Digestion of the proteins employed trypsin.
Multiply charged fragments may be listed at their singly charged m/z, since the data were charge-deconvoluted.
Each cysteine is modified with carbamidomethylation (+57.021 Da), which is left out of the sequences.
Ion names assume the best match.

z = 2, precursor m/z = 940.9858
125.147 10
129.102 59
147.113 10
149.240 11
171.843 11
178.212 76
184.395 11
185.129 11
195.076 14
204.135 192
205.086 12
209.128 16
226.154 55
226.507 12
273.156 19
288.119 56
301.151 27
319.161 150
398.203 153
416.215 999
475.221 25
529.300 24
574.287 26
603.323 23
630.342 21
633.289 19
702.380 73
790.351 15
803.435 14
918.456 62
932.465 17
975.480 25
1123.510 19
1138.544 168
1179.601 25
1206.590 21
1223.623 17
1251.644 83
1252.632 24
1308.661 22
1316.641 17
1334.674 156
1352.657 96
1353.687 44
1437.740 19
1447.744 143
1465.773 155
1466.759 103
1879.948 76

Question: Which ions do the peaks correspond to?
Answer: y(1)-18 at 129.102, y(1) at 147.113, y(2) at 204.135, b(2)-17 at 209.128, b(2) at 226.154, y(3)-18 at 301.151, y(3) at 319.161, y(4)-18 at 398.203, y(4) at 416.215, int. PTFE at 475.221, y(5) at 529.300, int. PTFEV at 574.287, b(5) at 603.323, y(6) at 630.342, b(6) at 702.380, b(7) at 803.435, b(8) at 918.456, precursor-17^2 at 932.465, b(9) at 975.480, b(10) at 1138.544, y(11) at 1179.601, b(11) at 1251.644, b(12)-18 at 1334.674, b(12) at 1352.657, b(13)-18 at 1447.744, b(13) at 1465.773

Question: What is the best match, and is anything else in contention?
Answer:
1. KPTFEVTDGYLTIPN[Deamidated]GK, very high, 99%

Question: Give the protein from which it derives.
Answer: Hemolin (LOC113500009, A0A7E5W7H7, Trichoplusia ni), residues 1162 to 1178.